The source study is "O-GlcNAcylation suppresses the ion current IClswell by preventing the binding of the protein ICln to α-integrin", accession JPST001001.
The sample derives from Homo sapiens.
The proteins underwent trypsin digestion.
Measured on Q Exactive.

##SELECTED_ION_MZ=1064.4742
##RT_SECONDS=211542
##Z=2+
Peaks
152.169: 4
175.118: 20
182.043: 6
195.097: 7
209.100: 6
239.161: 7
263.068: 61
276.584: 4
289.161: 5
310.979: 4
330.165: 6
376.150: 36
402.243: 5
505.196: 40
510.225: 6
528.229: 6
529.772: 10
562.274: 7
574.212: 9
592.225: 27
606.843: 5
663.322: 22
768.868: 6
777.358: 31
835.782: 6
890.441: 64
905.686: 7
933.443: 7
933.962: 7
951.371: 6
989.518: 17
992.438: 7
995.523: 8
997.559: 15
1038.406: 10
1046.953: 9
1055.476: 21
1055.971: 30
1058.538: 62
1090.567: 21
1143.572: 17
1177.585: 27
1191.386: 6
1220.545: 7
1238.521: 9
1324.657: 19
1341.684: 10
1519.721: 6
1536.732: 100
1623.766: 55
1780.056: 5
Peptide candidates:
- DM[Oxidation]LESPDFSTVLNTC[Carbamidomethyl]LNR (0.99)
Modified residues: oxidation on M2 and carbamidomethylation on C15 | Share of listed intensity explained: 75% | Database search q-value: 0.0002 | From protein: Peroxisomal biogenesis factor 3 (PEX3, P56589) | Residues: 269-286 | Protein's organism: Homo sapiens | Order not fixed by the main ion series: D1-M2, P6-D7
Matched peaks: y1 = 175.118, b2 = 263.068, y2 = 289.161, int. LES = 330.165, b3 = 376.150, y3 = 402.243, b4 = 505.196, b5-CH4SO = 528.229, y4 = 562.274, b5-H2O = 574.212, b5 = 592.225, y5 = 663.322, y13++ = 768.868, y6 = 777.358, y7 = 890.441, y16++ = 933.443, b8 = 951.371, y8 = 989.518, b9 = 1038.406, precursor-H2O++ = 1055.476, precursor-NH3++ = 1055.971, y9 = 1090.567, y10 = 1177.585, b11 = 1238.521, y11 = 1324.657, y13-NH3 = 1519.721, y13 = 1536.732, y14 = 1623.766